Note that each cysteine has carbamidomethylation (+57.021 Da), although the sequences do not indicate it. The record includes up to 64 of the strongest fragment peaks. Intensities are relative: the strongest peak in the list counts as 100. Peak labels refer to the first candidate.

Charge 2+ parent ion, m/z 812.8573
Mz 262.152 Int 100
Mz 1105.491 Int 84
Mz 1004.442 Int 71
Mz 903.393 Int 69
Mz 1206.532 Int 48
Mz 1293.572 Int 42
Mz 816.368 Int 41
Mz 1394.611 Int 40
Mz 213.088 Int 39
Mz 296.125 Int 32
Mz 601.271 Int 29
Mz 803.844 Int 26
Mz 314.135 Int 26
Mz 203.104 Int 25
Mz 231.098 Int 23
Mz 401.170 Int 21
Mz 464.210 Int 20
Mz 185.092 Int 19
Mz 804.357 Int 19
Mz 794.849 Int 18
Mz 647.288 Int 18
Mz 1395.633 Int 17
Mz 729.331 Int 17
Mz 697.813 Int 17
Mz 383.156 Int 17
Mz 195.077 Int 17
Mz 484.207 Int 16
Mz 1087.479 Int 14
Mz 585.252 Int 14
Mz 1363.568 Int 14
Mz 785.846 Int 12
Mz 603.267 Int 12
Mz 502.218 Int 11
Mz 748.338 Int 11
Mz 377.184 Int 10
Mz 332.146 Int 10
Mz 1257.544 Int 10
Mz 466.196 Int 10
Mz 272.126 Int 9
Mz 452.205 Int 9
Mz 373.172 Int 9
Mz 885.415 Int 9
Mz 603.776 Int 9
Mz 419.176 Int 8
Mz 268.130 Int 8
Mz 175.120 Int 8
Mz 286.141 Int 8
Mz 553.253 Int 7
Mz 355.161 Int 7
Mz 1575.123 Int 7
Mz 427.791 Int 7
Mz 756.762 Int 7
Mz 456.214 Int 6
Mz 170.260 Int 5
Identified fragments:
mz,ion
262.152,y2
1105.491,y10
1004.442,y9
903.393,y8
1206.532,y11
1293.572,y12
816.368,y7
1394.611,y13
213.088,b2-H2O
601.271,y5
803.844,precursor-H2O^2
314.135,b3-H2O
203.104,a2
231.098,b2
401.170,b4-H2O
464.210,y4
647.288,y12^2
729.331,y6
697.813,y13^2
1087.479,y10-H2O
1363.568,b13
603.267,b6-H2O
502.218,b5-H2O
748.338,y14^2
377.184,y3
332.146,b3
452.205,y8^2
603.776,y11^2
419.176,b4
175.120,y1
553.253,y10^2
Sequence: (+42.01)-STTSTTTSSQHSDSR, probability 90%
Modifications: acetylation on the N-terminus | Formula: C61H101N21O31 | Calculated mass: 1623.6972 Da | Precursor mass error: +1.7 ppm | Cleavages seen: 14 of 14 | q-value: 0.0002 | Precursor neutral mass: 1623.700 Da | Residues whose order the peaks leave open: none

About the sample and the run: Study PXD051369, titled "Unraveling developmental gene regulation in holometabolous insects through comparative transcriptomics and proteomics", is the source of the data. Sample organism: Bombyx mori. Cleaved with trypsin. Acquisition details: instrument Orbitrap Exploris 480, fragmentation HCD.